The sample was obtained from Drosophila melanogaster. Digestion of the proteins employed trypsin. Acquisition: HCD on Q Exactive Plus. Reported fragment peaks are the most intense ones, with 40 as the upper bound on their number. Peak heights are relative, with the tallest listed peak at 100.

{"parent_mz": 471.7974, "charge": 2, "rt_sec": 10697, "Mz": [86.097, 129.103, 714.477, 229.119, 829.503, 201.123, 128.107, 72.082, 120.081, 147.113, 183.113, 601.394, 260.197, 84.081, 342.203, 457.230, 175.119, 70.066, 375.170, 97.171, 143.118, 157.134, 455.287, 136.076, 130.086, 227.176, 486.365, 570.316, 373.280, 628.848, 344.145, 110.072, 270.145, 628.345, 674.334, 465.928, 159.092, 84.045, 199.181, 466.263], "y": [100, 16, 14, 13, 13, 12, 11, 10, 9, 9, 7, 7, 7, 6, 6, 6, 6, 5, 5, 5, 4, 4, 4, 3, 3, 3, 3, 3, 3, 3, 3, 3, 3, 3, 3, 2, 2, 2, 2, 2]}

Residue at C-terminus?
It is lysine (K).

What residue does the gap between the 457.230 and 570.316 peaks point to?
The residue matching the gap of 113.086 is leucine or isoleucine (L/I), residue mass 113.084.

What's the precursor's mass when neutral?
Subtract 1.00728 from the m/z and multiply the result by 2: 941.580 Da.

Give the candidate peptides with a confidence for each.
LDIDLILK (very high, 99%)

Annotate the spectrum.
84.081: imm K-NH3, 86.097: imm L/I, 129.103: y1-H2O, 130.086: y1-NH3, 147.113: y1, 199.181: LI-CO internal, 201.123: a2, 227.176: LI internal, 229.119: b2, 260.197: y2, 342.203: b3, 344.145: DID internal, 373.280: y3, 455.287: IDLI internal, 457.230: b4, 486.365: y4, 570.316: b5, 601.394: y5, 714.477: y6, 829.503: y7